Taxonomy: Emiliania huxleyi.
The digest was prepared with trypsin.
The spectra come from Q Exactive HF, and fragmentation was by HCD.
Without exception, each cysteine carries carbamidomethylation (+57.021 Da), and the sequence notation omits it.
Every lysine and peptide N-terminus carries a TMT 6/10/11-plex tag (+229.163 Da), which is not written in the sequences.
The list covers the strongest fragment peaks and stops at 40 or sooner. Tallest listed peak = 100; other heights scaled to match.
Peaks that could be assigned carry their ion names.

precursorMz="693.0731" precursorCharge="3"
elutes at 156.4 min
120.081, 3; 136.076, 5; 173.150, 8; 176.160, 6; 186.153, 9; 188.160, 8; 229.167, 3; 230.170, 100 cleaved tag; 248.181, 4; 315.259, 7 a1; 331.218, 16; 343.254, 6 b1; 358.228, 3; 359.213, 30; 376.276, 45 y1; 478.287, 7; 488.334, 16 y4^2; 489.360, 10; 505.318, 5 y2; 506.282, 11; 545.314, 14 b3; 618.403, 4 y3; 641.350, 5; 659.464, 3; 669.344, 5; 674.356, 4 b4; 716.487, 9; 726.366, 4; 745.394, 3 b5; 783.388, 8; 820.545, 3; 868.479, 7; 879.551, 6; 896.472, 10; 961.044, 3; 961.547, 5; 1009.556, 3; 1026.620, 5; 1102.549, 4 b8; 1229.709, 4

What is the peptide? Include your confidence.
1. LSDEALEDKLEK [99%]

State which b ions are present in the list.
b1, b3, b4, b5 and b8.